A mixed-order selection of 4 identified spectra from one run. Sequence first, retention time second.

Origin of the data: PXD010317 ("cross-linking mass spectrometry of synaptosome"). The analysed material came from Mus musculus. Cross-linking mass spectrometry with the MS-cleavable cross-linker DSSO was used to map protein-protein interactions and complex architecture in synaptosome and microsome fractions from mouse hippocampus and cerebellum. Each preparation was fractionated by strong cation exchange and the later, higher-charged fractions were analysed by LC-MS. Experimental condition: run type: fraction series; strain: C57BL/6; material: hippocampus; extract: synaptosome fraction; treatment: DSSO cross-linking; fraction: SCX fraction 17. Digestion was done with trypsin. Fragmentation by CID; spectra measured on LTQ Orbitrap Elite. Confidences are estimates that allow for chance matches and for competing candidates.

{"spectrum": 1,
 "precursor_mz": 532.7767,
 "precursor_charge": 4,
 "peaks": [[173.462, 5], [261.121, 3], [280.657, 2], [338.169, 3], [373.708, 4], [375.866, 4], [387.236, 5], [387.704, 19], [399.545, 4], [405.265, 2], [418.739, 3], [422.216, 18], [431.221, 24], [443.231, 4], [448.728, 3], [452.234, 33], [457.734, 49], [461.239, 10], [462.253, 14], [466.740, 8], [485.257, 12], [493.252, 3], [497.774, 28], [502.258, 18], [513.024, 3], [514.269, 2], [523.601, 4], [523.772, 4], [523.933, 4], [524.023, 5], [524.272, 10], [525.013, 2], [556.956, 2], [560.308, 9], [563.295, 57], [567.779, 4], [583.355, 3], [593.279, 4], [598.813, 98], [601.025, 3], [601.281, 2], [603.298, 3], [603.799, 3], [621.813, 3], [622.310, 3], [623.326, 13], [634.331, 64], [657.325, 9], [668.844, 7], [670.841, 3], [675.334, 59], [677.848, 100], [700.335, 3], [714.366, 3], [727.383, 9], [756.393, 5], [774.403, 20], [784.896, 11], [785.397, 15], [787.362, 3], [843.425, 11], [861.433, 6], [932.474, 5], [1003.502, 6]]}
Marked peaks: y7²⁺ (418.739), y8²⁺ +S (462.253), y9²⁺ +A (497.774), y10²⁺ +M (563.295), y10³⁺ (375.866), y11²⁺ +A (598.813), y11³⁺ (399.545), y12²⁺ +A (634.331), y13²⁺ +S (677.848), y13³⁺ (452.234), y14²⁺ +V (727.383), y14³⁺ (485.257), y15²⁺ +D (784.896), y15³⁺ (523.601), y18³⁺ +TVV (623.326), b2 +PY (261.121), b4 +TV (461.239), b5 +V (560.308), b6 +D (675.334), b7 +V (774.403), b8 +S (861.433), b9 +A (932.474), b10 +A (1003.502), y13-H2O²⁺ (668.844), b4-H2O (443.231), b6-H2O (657.325), b7-H2O (756.393), b8-H2O (843.425), y15³⁺ iso1 (523.933), y15²⁺ iso1 (785.397)
Proposed peptides:
1) PYTVVDVSAAMASEHLGRPK [near certain]
RT: 107.4 min

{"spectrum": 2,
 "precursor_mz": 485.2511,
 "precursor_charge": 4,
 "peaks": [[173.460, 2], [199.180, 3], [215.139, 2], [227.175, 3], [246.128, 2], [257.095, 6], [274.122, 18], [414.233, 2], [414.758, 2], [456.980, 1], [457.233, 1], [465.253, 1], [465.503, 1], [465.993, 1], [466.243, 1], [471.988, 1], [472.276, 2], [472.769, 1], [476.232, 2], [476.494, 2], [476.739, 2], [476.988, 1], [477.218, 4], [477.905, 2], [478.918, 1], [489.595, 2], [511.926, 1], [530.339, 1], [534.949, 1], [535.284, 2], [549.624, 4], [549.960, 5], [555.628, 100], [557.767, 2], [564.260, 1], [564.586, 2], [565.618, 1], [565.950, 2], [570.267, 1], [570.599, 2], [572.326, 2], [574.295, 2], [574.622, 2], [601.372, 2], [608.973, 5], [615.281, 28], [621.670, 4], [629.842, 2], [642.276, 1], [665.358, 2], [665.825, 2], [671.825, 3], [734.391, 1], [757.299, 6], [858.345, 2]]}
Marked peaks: y4 (530.339), y5 +A (601.372), y7²⁺ +NL (414.758), y8²⁺ +N[+0.9840] (472.276), y10²⁺ +SL (572.326), y11²⁺ +D (629.842), y12²⁺ +A (665.358), y13³⁺ +H (489.595), y15³⁺ +PT (555.628), y16³⁺ +C[+57.0215] (608.973), y16⁴⁺ (456.980), b2 +LC[+57.0215] (274.122), a2 (246.128), y16⁴⁺ iso1 (457.233)
Proposed peptides:
1) LC[+57.0215]PTHADSLN[+0.9840]NLANIKR [very likely]
2) LC[+57.0215]PTHADSLNN[+0.9840]LANIKR [long shot]
The fragments leave the site open.
RT: 71.4 min

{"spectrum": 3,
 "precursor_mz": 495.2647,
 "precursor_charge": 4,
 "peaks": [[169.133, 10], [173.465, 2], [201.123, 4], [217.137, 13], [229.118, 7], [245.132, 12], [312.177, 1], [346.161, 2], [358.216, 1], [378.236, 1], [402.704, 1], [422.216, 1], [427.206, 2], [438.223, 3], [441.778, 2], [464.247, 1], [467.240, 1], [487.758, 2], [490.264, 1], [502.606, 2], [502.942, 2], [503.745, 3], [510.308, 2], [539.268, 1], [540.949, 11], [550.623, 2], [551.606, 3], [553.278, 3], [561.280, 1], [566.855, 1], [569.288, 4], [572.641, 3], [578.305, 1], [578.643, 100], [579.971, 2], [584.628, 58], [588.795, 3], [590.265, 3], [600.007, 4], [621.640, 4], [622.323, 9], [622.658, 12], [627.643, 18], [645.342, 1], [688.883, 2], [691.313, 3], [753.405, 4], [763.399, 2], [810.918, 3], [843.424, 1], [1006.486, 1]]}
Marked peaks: y7²⁺ (441.778), y8²⁺ +H (510.308), y9²⁺ +I (566.855), y9³⁺ (378.236), y11²⁺ +DE (688.883), y12²⁺ +E (753.405), y12³⁺ (502.606), y13²⁺ +D (810.918), y13³⁺ (540.949), y14³⁺ +L (578.643), y15³⁺ +M (622.323), b2 +LM (245.132), b3 +L (358.216), a2 (217.137), LD-CO internal (201.123), LD internal (229.118), y12³⁺ iso1 (502.942), y15³⁺ iso1 (622.658)
Proposed peptides:
1) LMLDEDEIHPLLIRDR [near certain]
RT: 112.9 min

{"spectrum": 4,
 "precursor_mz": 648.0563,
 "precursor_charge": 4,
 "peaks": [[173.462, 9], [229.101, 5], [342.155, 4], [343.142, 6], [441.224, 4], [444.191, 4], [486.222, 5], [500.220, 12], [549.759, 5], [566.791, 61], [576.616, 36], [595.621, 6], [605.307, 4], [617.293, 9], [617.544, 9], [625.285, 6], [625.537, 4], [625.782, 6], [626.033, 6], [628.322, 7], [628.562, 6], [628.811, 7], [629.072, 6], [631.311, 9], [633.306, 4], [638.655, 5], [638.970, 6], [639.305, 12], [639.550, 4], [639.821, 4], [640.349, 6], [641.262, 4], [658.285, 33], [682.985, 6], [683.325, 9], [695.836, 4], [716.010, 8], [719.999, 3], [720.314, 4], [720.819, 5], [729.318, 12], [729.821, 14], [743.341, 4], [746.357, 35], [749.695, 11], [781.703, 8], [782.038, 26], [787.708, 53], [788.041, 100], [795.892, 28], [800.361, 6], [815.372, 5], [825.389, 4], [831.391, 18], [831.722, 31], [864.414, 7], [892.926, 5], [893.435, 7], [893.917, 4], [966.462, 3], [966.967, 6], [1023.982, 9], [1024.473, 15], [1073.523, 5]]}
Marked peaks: y9²⁺ (566.791), y10²⁺ +E (631.311), y11²⁺ +E (695.836), y12²⁺ +T (746.357), y13²⁺ +V (795.892), y14²⁺ +H (864.414), y14³⁺ (576.616), y15²⁺ +G (892.926), y15³⁺ (595.621), y16²⁺ +F (966.462), y17²⁺ +D (1023.982), y17³⁺ (682.985), y18²⁺ +V (1073.523), y18³⁺ (716.010), y19³⁺ +T (749.695), y20³⁺ +N (787.708), y21³⁺ +M (831.391), b2 +PM (229.101), b3 +N (343.142), b4 +T (444.191), b6 +VD (658.285), b9²⁺ +FGH (500.220), b10²⁺ +V (549.759), b13²⁺ +TEE (729.318), b6-NH3 (641.262), b13-H2O²⁺ (720.314), b13-NH3²⁺ (720.819), FGH internal (342.155), FGHV internal (441.224), y17³⁺ iso1 (683.325), b13²⁺ iso1 (729.821), y20³⁺ iso1 (788.041), y21³⁺ iso1 (831.722), y15²⁺ iso1 (893.435), y16²⁺ iso1 (966.967)
Proposed peptides:
1) PMNTVDFGHVTEEWRDLQSAEK [near certain]
RT: 126.2 min